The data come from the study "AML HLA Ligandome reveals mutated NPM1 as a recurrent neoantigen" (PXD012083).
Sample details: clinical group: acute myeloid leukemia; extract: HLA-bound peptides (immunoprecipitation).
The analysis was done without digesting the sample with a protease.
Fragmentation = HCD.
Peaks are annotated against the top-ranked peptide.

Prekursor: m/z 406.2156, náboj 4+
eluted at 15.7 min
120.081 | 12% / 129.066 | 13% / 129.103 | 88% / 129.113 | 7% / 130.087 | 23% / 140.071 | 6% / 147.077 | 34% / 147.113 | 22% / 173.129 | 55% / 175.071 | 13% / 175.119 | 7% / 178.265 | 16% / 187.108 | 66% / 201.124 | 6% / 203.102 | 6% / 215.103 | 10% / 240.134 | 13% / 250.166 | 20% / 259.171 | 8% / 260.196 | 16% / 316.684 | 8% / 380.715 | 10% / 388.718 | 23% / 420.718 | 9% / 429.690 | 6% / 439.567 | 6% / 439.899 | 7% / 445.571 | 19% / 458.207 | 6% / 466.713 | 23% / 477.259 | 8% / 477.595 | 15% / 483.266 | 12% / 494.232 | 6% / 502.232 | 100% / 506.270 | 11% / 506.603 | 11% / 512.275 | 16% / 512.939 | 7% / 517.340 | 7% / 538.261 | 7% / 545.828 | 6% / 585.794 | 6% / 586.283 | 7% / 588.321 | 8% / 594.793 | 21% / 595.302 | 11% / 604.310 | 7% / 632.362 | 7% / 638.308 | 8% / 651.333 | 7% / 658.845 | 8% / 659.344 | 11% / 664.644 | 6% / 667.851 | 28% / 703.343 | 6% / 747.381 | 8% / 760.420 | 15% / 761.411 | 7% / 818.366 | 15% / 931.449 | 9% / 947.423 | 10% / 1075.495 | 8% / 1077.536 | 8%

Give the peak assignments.
129.103 y(1)-H2O, 129.113 imm R, 130.087 y(1)-NH3, 147.077 a(2), 147.113 y(1), 175.071 b(2), 250.166 y(4)-H2O++, 259.171 y(4)++, 260.196 y(2), 316.684 y(5)++, 445.571 y(11)+++, 483.266 y(12)+++, 512.275 y(13)+++, 517.340 y(4), 632.362 y(5), 658.845 y(11)-H2O++, 659.344 y(11)-NH3++, 667.851 y(11)++, 747.381 y(6)

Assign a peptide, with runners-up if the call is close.
SSISRKSEDDEKLK
Confidence: secure

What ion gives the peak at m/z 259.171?
The peak at m/z 259.171 belongs to y(4)++, i.e. the last 4 residues (EKLK), charge 2+.

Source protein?
SAP domain-containing ribonucleoprotein (SARNP, P82979), residues 162 to 175.

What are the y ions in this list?
y1, y2, y4, y5, y6, y11, y12 and y13.

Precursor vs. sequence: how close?
Error in ppm: +0.9 (calculated m/z 406.2152).